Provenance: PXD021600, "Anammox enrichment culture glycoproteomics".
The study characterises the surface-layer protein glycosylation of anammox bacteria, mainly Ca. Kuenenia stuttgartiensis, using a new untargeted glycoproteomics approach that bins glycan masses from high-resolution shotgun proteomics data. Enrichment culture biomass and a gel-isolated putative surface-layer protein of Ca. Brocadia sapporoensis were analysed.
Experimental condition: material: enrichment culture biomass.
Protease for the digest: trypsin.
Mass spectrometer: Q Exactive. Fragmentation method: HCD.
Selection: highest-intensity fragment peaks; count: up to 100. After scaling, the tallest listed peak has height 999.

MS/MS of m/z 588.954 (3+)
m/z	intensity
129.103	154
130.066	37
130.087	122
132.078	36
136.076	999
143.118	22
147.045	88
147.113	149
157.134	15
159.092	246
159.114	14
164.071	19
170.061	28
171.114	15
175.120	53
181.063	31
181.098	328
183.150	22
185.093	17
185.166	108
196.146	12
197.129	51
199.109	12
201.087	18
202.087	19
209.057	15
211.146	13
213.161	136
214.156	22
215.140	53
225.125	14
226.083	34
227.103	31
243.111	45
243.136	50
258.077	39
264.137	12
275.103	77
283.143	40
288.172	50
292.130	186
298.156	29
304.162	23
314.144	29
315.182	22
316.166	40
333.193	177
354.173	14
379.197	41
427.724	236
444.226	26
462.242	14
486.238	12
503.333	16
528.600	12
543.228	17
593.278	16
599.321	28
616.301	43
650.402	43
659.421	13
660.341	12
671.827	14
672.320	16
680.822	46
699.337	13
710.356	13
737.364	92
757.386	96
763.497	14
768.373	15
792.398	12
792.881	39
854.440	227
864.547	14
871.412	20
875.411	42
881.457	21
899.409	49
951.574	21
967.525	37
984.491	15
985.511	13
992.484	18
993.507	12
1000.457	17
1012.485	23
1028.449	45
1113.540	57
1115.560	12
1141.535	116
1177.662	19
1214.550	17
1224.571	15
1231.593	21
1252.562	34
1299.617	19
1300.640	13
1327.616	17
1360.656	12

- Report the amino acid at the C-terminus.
  The residue is lysine (K).

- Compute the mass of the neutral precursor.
  1763.840 Da = 3 × (m/z − 1.00728).

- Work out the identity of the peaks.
  y(1)-H2O 129.103
y(1)-NH3 130.087
imm Y 136.076
y(1) 147.113
imm W 159.092
internal EA 201.087
internal LE-CO 215.140
internal LE-H2O 225.125
internal LE 243.136
a(2) 264.137
b(2)-NH3 275.103
internal PGQ 283.143
b(2) 292.130
y(2)-H2O 315.182
y(2)-NH3 316.166
y(2) 333.193
y(3)-H2O 444.226
internal PGQME 543.228
y(4) 593.278
y(10) 2+ 616.301
y(11) 2+ 680.822
y(12) 2+ 737.364
y(13)-NH3 2+ 792.881
y(7) 875.411
y(10) 1231.593

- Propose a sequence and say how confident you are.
  YQLEAERPGQMEWK
Estimated probability: 0.99
Not ruled out: -